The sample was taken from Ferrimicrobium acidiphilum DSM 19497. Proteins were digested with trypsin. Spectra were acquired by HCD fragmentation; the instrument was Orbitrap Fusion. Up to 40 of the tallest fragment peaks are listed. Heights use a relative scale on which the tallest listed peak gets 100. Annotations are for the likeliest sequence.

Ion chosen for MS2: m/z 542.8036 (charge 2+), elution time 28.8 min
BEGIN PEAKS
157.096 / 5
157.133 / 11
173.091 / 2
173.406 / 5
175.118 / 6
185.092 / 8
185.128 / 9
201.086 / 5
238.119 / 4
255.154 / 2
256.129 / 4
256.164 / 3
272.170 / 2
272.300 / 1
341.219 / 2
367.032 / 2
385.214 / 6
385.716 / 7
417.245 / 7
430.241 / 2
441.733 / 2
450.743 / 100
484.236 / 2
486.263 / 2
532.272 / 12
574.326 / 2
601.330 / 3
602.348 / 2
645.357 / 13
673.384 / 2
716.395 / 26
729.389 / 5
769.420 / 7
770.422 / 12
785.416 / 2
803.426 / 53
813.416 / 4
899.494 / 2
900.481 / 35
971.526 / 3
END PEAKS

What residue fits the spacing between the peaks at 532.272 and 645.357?
Between the peaks lies a gap of 113.085, matching leucine or isoleucine (L/I), for which the residue mass is 113.084.

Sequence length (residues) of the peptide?
Length: 10 residues.

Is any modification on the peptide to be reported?
None to report.

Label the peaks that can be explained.
175.118	y1
417.245	y3
532.272	y4
645.357	y5
716.395	y6
803.426	y7
900.481	y8
450.743	y8++
971.526	y9
486.263	y9++
185.128	b2
785.416	y7-H2O
441.733	y8-H2O++
157.133	a2
157.096	internal PS-CO
185.092	internal PS
238.119	internal APS-H2O
256.129	internal APS

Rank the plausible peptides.
LAPSALDLER - 99%
Further peaks fit a co-eluting peptide: ALAVQSLEPR/2 at m/z 542.31, with b3 256.164, y2 272.170, y5 601.330, y6 729.389, y8 899.494